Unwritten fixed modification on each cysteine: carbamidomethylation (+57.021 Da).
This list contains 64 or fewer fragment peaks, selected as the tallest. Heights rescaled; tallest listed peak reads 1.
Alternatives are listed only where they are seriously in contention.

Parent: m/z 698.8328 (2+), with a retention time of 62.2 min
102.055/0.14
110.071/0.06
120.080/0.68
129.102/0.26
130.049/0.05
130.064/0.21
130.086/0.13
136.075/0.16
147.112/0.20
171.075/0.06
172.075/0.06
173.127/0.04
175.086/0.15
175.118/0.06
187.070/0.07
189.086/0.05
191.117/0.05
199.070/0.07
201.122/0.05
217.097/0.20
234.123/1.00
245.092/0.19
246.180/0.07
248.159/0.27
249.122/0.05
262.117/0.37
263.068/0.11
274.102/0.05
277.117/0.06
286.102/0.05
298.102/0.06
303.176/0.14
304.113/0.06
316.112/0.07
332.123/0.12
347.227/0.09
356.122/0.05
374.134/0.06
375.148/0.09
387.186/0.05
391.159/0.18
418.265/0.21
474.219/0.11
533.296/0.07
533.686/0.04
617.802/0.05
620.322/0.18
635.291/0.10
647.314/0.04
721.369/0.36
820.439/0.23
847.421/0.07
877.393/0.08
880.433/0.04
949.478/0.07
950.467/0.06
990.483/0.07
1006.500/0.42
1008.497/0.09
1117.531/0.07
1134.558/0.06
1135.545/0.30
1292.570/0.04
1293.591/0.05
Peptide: NFEGEVTSDAVTK (0.99)
Mods: none
Elemental formula: C59H93N15O24
Calculated mass: 1395.6518 Da
Precursor error: -0.5 ppm
Bonds covered: 10 of 12
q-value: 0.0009
Protein's organism: Mytilus edulis
Measured neutral mass: 1395.651 Da
Specificity: one end was not made by the enzyme
Order taken from the database: N1-F2, S8-D9
Ions assigned:
102.055/0.14 E immonium
110.071/0.06 n/a
120.080/0.68 F immonium
129.102/0.26 y1-H2O
130.049/0.05 n/a
130.064/0.21 n/a
130.086/0.13 y1-NH3
136.075/0.16 n/a
147.112/0.20 y1
171.075/0.06 TS-H2O internal
172.075/0.06 n/a
173.127/0.04 VT-CO internal
175.086/0.15 n/a
175.118/0.06 n/a
187.070/0.07 EG internal
189.086/0.05 TS internal
191.117/0.05 n/a
199.070/0.07 n/a
201.122/0.05 VT internal
217.097/0.20 n/a
234.123/1.00 a2
245.092/0.19 b2-NH3
246.180/0.07 n/a
248.159/0.27 y2
249.122/0.05 FE-CO internal
262.117/0.37 b2
263.068/0.11 n/a
274.102/0.05 SDA internal
277.117/0.06 FE internal
286.102/0.05 TSD-H2O internal
298.102/0.06 EGE-H2O internal
303.176/0.14 n/a
304.113/0.06 TSD internal
316.112/0.07 EGE internal
332.123/0.12 n/a
347.227/0.09 y3
356.122/0.05 n/a
374.134/0.06 b3-NH3
375.148/0.09 TSDA internal
387.186/0.05 GEVT internal
391.159/0.18 b3
418.265/0.21 y4
474.219/0.11 n/a
533.296/0.07 n/a
533.686/0.04 n/a
617.802/0.05 n/a
620.322/0.18 y6
635.291/0.10 n/a
647.314/0.04 n/a
721.369/0.36 y7
820.439/0.23 y8
847.421/0.07 n/a
877.393/0.08 n/a
880.433/0.04 n/a
949.478/0.07 y9
950.467/0.06 n/a
990.483/0.07 n/a
1006.500/0.42 y10
1008.497/0.09 n/a
1117.531/0.07 y11-H2O
1134.558/0.06 n/a
1135.545/0.30 y11
1292.570/0.04 n/a
1293.591/0.05 n/a

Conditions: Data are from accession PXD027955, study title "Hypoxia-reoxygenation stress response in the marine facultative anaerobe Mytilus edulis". Species of origin: Mytilus edulis. The sample: material: digestive gland mitochondria; extract: phosphoprotein enrichment; treatment: hypoxia-reoxygenation (10 min anoxia, 15 min reoxygenation). Protease used: trypsin. Data acquired on Q Exactive.